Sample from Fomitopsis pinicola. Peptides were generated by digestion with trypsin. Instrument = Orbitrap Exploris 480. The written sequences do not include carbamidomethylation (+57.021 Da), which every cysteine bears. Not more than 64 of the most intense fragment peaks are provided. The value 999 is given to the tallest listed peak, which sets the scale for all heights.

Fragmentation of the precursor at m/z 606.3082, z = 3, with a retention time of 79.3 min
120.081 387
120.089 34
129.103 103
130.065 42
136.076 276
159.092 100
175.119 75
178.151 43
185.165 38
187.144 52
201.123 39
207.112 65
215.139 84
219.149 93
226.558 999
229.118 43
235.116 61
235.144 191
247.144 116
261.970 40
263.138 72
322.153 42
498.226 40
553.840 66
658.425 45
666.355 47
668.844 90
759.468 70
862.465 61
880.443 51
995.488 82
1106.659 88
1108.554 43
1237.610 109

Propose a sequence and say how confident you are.
FSVFVELDDVKEAYR (98%)

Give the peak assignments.
y1 +R 175.119
y5 666.355
y7 +DV 880.443
y8 +D 995.488
y9 +L 1108.554
y10 +E 1237.610
y11^2 +V 668.844
a2 207.112
Imm-F 120.081
Imm-Y 136.076

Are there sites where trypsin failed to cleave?
1: after K11.